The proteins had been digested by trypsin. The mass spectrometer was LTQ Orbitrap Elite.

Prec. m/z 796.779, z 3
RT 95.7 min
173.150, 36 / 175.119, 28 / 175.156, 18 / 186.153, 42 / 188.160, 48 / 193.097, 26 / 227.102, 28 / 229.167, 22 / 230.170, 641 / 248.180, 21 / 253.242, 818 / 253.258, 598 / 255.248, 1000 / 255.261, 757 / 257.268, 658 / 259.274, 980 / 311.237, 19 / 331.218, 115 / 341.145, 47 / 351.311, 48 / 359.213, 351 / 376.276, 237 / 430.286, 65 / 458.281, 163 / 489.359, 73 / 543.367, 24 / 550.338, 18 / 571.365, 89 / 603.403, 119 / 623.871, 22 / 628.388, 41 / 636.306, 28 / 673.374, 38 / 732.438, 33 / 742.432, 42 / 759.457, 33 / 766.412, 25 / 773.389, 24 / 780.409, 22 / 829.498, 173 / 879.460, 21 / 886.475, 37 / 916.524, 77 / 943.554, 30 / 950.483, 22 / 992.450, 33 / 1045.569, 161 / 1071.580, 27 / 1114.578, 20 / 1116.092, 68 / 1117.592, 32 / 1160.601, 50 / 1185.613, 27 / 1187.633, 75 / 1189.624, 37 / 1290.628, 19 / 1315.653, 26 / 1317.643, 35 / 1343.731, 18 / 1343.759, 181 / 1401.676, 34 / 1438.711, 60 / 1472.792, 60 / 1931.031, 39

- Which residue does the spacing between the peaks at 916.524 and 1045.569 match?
  The step is 129.045; glutamate (E) has residue mass 129.043 and matches it.

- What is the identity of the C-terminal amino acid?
  Lysine, symbol K.

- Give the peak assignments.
  230.170	intact tag
331.218	a1
341.145	internal PEN
359.213	b1
376.276	y1
430.286	a2
458.281	b2
489.359	y2
543.367	a3
550.338	b6(2+)
571.365	b3
603.403	y3
628.388	b4
732.438	y4
742.432	b5
780.409	b10(2+)
829.498	y5
916.524	y6
950.483	b13(2+)
1045.569	y7
1160.601	y8
1343.759	b8
1472.792	b9
1931.031	y13

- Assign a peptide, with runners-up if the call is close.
  (tmt)-EVLGNK(tmt)EN(deam)ESPENIK(tmt) [confident]

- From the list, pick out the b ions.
  b1, b2, b3, b4, b5, b6, b8, b9, b10 and b13.